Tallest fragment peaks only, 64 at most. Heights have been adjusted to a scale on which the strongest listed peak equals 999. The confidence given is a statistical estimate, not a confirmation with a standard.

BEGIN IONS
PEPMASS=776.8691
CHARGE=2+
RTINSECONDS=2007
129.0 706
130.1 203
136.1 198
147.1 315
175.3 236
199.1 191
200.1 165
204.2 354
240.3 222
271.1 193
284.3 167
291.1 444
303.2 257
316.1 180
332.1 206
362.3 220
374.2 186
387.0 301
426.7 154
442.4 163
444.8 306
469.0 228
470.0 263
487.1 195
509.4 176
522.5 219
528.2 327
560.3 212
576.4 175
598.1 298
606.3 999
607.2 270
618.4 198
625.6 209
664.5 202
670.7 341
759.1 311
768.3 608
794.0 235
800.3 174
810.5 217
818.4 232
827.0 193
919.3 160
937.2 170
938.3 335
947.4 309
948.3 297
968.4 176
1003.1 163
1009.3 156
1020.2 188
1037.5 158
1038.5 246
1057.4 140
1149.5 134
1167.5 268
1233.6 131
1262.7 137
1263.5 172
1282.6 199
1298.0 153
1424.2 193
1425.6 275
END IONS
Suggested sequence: KAADETW(+15.99)EPFASGK
Est. probability: 90%
Runners-up: nothing close
PTMs: oxidation on W7; Calculated mass: 1551.7205 Da; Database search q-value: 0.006; Protein: Transthyretin (TTR, O46375); Location: 55-68; Species: Bos taurus; Residues the ladder does not order: K1-A2, T6-W7
Assigned peaks: 147.1 (y1); 200.1 (b2); 204.2 (y2); 271.1 (b3); 291.1 (y3); 362.3 (y4); 509.4 (y5); 606.3 (y6); 607.2 (y6 M+1); 768.3 (prec-H2O++); 800.3 (b7-H2O); 818.4 (b7); 947.4 (b8); 1038.5 (y9); 1167.5 (y10); 1262.7 (b11); 1282.6 (y11)

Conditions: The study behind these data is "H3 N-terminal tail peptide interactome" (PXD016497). Origin (species): Xenopus laevis. The sample: material: egg extract; extract: biotinylated H3.3 N-terminal tail peptide pull-down, streptavidin beads. Digestion enzyme: trypsin. Measured on Orbitrap Fusion (HCD). Fragment m/z values are accurate only to about 0.5.